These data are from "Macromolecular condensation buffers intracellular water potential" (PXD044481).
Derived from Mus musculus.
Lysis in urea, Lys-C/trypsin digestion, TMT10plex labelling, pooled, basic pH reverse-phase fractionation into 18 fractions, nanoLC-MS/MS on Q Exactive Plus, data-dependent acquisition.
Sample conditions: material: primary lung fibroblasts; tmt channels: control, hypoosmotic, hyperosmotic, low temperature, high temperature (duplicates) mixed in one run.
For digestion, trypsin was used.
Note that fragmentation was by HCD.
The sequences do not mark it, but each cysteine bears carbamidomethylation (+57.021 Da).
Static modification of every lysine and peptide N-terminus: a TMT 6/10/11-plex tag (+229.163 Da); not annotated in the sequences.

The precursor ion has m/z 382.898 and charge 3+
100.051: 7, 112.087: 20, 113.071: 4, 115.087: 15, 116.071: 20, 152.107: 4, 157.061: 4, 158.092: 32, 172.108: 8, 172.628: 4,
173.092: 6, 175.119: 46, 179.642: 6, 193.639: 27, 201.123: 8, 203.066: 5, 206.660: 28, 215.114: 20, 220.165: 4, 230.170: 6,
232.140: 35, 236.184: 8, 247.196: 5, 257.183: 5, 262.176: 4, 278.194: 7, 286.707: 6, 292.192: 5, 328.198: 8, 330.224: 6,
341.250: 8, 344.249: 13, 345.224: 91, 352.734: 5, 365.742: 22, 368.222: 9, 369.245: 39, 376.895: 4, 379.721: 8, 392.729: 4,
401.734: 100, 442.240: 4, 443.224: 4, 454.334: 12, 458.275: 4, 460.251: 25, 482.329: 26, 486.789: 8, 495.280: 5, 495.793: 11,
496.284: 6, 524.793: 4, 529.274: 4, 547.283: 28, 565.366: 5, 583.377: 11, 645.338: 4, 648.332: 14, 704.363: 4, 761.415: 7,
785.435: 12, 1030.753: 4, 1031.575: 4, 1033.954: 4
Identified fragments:
- imm(R-NH3), 112.09
- y1-NH3, 158.09
- y1, 175.12
- b1++, 193.64
- int(SD), 203.07
- y2-NH3, 215.11
- tag ion, 230.17
- y2, 232.14
- b3-NH3++, 292.19
- y3-NH3, 328.20
- y3, 345.22
- parent-H2O+++, 376.90
- b5-H2O++, 392.73
- b5++, 401.73
- y4-H2O, 442.24
- y4-NH3, 443.22
- b6++, 458.28
- y4, 460.25
- b2-NH3, 482.33
- b7++, 486.79
- y5-H2O, 529.27
- y5, 547.28
- b3-NH3, 583.38
- y6, 648.33
- y7, 761.42
- b5-NH3, 785.44
Call: RLTSDLGR - almost certain
Chemical formula: C45[13C]4H88N15[15N]O15; Calculated mass: 1145.6720 Da; Intensity explained: 63%; Precursor neutral mass: 1145.672 Da; Residues whose order the peaks leave open: none